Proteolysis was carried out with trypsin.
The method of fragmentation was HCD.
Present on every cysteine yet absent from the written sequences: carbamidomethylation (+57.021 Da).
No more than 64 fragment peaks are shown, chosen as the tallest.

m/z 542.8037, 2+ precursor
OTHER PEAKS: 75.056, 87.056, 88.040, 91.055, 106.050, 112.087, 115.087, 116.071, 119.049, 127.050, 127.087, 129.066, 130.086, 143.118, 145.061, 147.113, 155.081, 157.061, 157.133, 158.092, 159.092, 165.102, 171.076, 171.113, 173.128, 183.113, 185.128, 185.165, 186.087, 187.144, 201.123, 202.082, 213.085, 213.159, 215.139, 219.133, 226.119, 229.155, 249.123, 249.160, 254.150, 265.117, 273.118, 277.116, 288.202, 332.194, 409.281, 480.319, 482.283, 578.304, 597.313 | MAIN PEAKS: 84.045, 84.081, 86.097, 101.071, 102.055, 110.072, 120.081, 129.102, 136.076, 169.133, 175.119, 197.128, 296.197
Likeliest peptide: PVVIANSGQLS
Conf.: likely
Observed mass: 1083.593 Da
Fragment annotation: 86.097 (immonium L/I), 84.045 (immonium Q-NH3), 197.128 (b2), 296.197 (b3), 101.071 (immonium Q), 169.133 (a2), 87.056 (immonium N), 219.133 (y2), 409.281 (b4), 201.123 (y2-H2O), 480.319 (b5), 106.050 (y1), 88.040 (y1-H2O), 273.118 (internal-ANS)